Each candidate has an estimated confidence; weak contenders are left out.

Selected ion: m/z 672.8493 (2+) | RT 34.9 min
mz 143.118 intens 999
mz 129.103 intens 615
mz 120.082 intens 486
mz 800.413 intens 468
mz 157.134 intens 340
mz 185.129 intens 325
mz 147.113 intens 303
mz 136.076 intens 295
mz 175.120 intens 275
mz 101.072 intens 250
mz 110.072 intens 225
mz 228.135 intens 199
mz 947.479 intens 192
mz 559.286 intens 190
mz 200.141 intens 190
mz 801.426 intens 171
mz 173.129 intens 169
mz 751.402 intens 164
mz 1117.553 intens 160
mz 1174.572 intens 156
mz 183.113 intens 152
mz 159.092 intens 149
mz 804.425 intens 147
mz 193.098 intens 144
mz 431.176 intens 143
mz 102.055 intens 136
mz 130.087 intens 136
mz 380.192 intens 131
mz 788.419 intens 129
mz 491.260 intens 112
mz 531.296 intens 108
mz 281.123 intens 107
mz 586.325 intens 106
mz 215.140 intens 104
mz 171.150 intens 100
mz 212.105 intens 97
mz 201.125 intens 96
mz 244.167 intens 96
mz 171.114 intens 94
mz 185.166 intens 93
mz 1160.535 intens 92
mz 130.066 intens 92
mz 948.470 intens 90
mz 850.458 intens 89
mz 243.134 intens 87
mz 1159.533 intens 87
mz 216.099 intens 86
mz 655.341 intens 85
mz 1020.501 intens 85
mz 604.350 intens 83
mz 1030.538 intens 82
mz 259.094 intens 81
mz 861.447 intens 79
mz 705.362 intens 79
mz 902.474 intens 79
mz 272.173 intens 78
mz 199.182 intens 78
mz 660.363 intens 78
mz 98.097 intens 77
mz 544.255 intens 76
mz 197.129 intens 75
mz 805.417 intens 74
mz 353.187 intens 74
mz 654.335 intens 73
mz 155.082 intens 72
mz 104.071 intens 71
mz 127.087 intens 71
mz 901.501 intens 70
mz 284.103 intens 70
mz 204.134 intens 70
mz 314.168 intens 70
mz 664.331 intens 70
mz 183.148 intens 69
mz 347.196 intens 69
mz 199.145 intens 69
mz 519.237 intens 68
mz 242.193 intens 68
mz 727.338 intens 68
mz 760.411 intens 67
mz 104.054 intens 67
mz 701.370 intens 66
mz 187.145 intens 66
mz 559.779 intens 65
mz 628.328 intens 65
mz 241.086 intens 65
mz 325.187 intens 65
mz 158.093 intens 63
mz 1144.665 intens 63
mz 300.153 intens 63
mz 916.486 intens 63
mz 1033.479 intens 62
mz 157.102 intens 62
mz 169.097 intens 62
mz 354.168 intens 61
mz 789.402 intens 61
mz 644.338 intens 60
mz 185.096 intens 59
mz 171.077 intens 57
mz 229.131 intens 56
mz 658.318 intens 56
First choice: (cam)-IGPSEVENALMK
Certainty: 0.85
Mods: carbamidomethylation on the N-terminus | Monoisotopic mass: 1343.6755 Da | Explained intensity: 29% | Bonds covered: 6 of 11 | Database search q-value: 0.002 | Species: Homo sapiens | Precursor neutral mass: 1343.684 Da
Assigned peaks: [(102.055, "E immonium"), (104.054, "M immonium"), (129.103, "y1-H2O"), (130.087, "y1-NH3"), (143.118, "a1"), (147.113, "y1"), (171.114, "b1"), (200.141, "a2"), (228.135, "b2"), (325.187, "b3"), (353.187, "y6²⁺"), (559.286, "y10²⁺"), (664.331, "precursor-NH3²⁺"), (705.362, "y6"), (804.425, "y7"), (1020.501, "y9"), (1117.553, "y10"), (1174.572, "y11")]

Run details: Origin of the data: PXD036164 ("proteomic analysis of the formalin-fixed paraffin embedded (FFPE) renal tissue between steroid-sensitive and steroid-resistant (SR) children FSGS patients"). The sample was prepared from Homo sapiens. Sample details: material: kidney biopsy, formalin-fixed paraffin-embedded; clinical group: focal segmental glomerulosclerosis (children). The proteins underwent trypsin digestion. The instrument was Q Exactive HF, and the fragmentation method was HCD.